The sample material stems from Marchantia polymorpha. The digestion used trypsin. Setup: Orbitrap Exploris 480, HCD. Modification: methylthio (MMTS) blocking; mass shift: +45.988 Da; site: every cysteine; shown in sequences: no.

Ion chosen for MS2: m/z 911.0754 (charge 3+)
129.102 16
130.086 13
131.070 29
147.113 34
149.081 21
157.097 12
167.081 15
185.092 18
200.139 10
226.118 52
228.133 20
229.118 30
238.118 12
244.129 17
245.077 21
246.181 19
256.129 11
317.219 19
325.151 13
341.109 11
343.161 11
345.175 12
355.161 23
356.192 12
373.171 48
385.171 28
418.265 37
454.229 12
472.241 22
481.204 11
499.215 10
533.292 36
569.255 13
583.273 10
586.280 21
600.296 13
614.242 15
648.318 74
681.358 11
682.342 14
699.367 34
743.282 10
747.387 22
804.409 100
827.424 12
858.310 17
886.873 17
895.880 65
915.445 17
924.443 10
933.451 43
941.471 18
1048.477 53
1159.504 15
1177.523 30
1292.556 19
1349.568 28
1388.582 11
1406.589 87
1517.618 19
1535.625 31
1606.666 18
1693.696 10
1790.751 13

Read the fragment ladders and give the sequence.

The precursor appears at m/z 911.0754 with charge 3+; its neutral mass is 2730.204 Da.

The y ladder begins at 19.018 (water plus a proton) and is read from the C-terminus:
y1 147.113: +128.095 = K
y2 246.181: +99.068 = V
y3 317.219: +71.038 = A
y4 418.265: +101.046 = T
y5 533.292: +115.027 = D
y6 648.318: +115.026 = D
y7 747.387: +99.069 = V
y8 804.409: +57.022 = G
y9 933.451: +129.042 = E
y10 1048.477: +115.026 = D
y11 1177.523: +129.046 = E
y12 1292.556: +115.033 = D
y13 1349.568: +57.012 = G
y14 1406.589: +57.021 = G
y15 1535.625: +129.036 = E
y16 1606.666: +71.041 = A
y17 1693.696: +87.030 = S
y18 1790.751: +97.055 = P
Step from the final y ion to the whole peptide (MH+): 940.46 = unidentified residues

Reading from the N-terminal end, the b series starts at a proton (1.007):
b ion 244.129: +243.122 = perhaps D + K, or R + S (order unknown)
b ion 373.171: +129.042 = E
b ion 472.241: +99.070 = V
b ion 586.280: +114.039 = N
b ion 699.367: +113.087 = L/I
b ion 827.424: +128.057 = perhaps Q, or A + G (order unknown)
b ion 941.471: +114.047 = N

These steps get as far as <243.122>EVNL<128.057>NPSAEGGDEDEGVDDTAVK, leaving the gaps open. L = Leu or Ile.

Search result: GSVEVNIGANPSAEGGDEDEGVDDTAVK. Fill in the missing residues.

243.122: GSV, 243.122 by calculation
128.057: GA, 128.059 by calculation
Total: 2730.210 Da calculated, 2730.204 Da from the precursor.

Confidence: 99%
Annotated peaks: 147.113 [y1] | 246.181 [y2] | 317.219 [y3] | 418.265 [y4] | 533.292 [y5] | 648.318 [y6] | 747.387 [y7] | 804.409 [y8] | 933.451 [y9] | 1048.477 [y10] | 1177.523 [y11] | 1292.556 [y12] | 1349.568 [y13] | 1406.589 [y14] | 1535.625 [y15] | 1606.666 [y16] | 1693.696 [y17] | 1790.751 [y18] | 895.880 [y18²⁺] | 244.129 [b3] | 373.171 [b4] | 472.241 [b5] | 586.280 [b6] | 699.367 [b7] | 827.424 [b9] | 941.471 [b10] | 129.102 [y1-H2O] | 130.086 [y1-NH3] | 915.445 [y9-H2O] | 1159.504 [y11-H2O] | 1388.582 [y14-H2O] | 1517.618 [y15-H2O] | 886.873 [y18-H2O²⁺] | 226.118 [b3-H2O] | 355.161 [b4-H2O] | 454.229 [b5-H2O] | 569.255 [b6-NH3] | 681.358 [b7-H2O] | 682.342 [b7-NH3] | 924.443 [b10-NH3] | 345.175 [a4] | 157.097 [int GV] | 167.081 [int PS-H2O] | 185.092 [int PS] | 200.139 [int NI-CO] | 228.133 [int NI] | 229.118 [int VE] | 238.118 [int PSA-H2O] | 245.077 [int DE] | 256.129 [int PSA] | 325.151 [int EVN-H2O] | 343.161 [int EVN] | 356.192 [int NIGA] | 385.171 [int PSAE] | 499.215 [int PSAEGG]